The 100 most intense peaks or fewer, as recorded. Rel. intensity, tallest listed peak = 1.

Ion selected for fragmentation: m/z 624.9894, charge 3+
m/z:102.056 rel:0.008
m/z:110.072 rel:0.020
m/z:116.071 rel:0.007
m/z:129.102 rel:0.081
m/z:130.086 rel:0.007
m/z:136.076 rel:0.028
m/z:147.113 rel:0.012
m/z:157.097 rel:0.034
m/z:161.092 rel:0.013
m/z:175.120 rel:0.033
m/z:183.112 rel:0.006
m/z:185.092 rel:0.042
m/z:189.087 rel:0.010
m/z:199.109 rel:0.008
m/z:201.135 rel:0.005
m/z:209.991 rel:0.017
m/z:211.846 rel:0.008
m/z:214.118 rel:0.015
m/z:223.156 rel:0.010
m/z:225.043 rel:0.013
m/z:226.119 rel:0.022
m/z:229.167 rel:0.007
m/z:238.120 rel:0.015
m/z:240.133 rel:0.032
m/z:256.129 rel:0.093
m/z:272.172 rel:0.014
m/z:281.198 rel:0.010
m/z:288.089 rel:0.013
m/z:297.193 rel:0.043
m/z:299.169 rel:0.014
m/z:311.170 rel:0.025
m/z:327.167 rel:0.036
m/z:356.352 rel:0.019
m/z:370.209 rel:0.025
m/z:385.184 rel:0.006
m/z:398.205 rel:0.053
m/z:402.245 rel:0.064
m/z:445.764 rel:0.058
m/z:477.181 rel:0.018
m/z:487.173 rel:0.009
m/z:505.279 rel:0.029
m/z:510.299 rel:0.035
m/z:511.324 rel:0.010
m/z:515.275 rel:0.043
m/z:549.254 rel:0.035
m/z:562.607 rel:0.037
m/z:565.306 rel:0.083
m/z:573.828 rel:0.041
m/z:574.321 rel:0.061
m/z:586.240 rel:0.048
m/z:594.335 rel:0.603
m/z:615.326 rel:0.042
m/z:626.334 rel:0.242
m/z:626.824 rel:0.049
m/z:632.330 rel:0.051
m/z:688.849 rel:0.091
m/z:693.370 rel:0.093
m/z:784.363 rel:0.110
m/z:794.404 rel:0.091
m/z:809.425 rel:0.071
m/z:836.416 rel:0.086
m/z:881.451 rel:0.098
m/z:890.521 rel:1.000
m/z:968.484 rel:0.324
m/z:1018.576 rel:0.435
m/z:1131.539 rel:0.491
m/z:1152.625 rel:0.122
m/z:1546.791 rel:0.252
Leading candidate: SPAAAVDDGAGAPAKPGPAPR [0.99]
Monoisotopic mass: 1871.9490 Da; Precursor mass error: -1.4 ppm; Explained intensity: 57%; Backbone bonds with an ion: 11 of 20; Observed mass: 1871.946 Da; Residues whose order the peaks leave open: S1-P2, V6-D8, G9-A10, G11-A12, P13-K15, G17-A19
Interpreted peaks: a_2 at 157.097, y_1 at 175.120, b_2 at 185.092, internal-AAA at 214.118, internal-GAP at 226.119, b_3-18 at 238.120, internal-PAA at 240.133, b_3 at 256.129, y_2 at 272.172, internal-PAK at 297.193, a_4 at 299.169, internal-PAAA at 311.170, b_4 at 327.167, a_5 at 370.209, b_5 at 398.205, y_9(2+) at 445.764, y_13-17(2+) at 565.306, y_13(2+) at 573.828, y_6 at 594.335, b_16(2+) at 688.849, y_18(2+) at 809.425, y_19-17(2+) at 836.416, y_9 at 890.521, y_11 at 1018.576, y_17 at 1546.791

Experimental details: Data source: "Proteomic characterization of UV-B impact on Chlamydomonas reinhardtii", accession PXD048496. The analysed material came from Chlamydomonas reinhardtii. The sample: material: cells, membrane-enriched pellet; treatment: UV-B; time: 16 h; medium: High Salt Medium. Proteolytic enzyme: trypsin. The experiment used Q Exactive HF as its mass spectrometer.